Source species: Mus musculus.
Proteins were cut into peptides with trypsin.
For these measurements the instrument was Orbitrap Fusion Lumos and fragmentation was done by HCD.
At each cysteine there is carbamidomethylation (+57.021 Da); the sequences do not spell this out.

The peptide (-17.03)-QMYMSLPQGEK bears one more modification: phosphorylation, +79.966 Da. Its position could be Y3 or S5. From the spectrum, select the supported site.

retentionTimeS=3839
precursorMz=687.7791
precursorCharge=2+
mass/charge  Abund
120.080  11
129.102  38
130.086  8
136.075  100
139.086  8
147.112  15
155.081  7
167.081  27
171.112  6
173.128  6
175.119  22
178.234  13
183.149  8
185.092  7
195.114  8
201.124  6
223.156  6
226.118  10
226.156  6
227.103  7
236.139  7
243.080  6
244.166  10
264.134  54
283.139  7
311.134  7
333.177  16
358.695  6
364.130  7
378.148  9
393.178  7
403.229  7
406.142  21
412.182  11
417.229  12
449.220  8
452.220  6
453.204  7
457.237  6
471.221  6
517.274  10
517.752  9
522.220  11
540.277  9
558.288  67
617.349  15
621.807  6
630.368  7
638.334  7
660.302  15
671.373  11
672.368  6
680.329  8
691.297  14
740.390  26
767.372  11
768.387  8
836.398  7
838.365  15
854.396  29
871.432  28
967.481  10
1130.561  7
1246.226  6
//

The answer is S5, corresponding to (-17.03)-QMYMS(+79.97)LPQGEK. The observation of b3 at 406.142 and y7 at 838.365 is consistent with S5 and inconsistent with Y3.

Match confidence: 0.99
Explained peaks: 129.102 y1-H2O, 130.086 y1-NH3, 136.075 imm(Y), 147.112 y1, 243.080 b2, 283.139 PQG internal, 333.177 y3, 378.148 a3, 406.142 b3, 412.182 PQGE internal, 517.752 y9-H3PO4^2, 540.277 y5-H2O, 558.288 y5, 671.373 y6, 740.390 y7-H3PO4, 838.365 y7, 871.432 y8-H3PO4